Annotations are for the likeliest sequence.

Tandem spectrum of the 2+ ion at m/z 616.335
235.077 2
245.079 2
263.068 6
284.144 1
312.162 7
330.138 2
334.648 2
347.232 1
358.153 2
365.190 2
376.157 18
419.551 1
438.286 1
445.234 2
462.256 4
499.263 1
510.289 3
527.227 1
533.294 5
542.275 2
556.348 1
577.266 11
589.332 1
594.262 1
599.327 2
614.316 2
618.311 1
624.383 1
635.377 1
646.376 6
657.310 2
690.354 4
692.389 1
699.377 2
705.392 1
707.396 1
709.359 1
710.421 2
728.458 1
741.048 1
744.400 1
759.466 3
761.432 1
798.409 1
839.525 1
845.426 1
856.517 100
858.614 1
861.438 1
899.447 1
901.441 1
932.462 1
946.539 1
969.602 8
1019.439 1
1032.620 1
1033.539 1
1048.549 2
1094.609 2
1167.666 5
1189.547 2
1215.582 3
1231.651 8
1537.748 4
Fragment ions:
856.517	y8+
376.157	b3+
969.602	y9+
646.376	y6+
263.068	b2+
533.294	y5+
462.256	y4+
759.466	y7+
445.234	y4-NH3+
699.377	b6+
235.077	a2+
347.232	y3+
635.377	b6-CH4SO+
Peptide call: M(ox)N(deam)IPLIADISK [99%]
Formula: C54H94N12O18S
Theoretical neutral mass: 1230.6530 Da
Share of listed intensity explained: 59%
Backbone bonds with an ion: 7 of 10
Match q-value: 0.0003

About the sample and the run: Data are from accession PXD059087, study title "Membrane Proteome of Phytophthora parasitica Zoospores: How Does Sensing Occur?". This one is from Phytophthora nicotianae. Conditions of this sample: material: zoospore flagella membrane fraction; time: zoospore stage; medium: V8 liquid medium, then 2% water agar for 7 days, zoospores released in water; extract: membrane-enriched (Mem-PER), SDS-PAGE gel band in-gel tryptic digest. The peptides result from digestion with trypsin. Analysis was carried out on timsTOF Pro.